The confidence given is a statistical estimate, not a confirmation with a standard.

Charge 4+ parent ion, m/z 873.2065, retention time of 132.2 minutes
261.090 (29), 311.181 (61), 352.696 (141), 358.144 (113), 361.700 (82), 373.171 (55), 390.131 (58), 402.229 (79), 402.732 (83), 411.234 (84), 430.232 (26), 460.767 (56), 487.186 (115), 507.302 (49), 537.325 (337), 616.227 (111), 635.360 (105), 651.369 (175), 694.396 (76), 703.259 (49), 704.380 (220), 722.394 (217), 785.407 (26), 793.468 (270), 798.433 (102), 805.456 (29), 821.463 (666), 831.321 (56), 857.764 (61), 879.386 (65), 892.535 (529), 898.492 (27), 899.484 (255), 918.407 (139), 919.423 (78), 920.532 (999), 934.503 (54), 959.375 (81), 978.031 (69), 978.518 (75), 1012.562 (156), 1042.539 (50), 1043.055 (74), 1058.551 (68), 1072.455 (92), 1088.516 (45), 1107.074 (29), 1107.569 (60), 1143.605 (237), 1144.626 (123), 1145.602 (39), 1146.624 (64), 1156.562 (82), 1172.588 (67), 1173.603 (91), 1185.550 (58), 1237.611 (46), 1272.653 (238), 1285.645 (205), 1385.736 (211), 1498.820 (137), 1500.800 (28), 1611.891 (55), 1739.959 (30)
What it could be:
* GPRPVQSVVPEMEESGAQLLLEMLTFNPHKR (0.99)
Formula: C153H249N43O46S2
Mass error: +1.7 ppm
Explained intensity: 81%
Bonds covered: 22 of 30
Protein's organism: Homo sapiens
Precursor neutral mass: 3488.797 Da
Peak annotations:
int(EM): 261.090
b3: 311.181
b7-H2O++: 352.696
int(PEM): 358.144
b7++: 361.700
int(EME): 390.131
b8-H2O++: 402.229
b8++: 411.234
b9++: 460.767
int(PEME): 487.186
b5: 507.302
y4: 537.325
int(PEMEE): 616.227
b6: 635.360
y5: 651.369
a7: 694.396
int(PEMEES): 703.259
b7-H2O: 704.380
b7: 722.394
a8: 793.468
y6: 798.433
b8: 821.463
a9: 892.535
y7: 899.484
b9: 920.532
y16++: 934.503
y17++: 978.031
y8: 1012.562
y18++: 1042.539
y19++: 1107.074
y19++ isotope: 1107.569
y9: 1143.605
b11: 1146.624
y20++: 1172.588
y10: 1272.653
y22++: 1285.645
y11: 1385.736
y12: 1498.820
y13: 1611.891
y14: 1739.959

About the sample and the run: The sample was taken from Homo sapiens. Recorded for this sample: material: cultured cells; fraction: HILIC fraction 13. Peptides were produced with trypsin as the protease. The fragmentation method was HCD.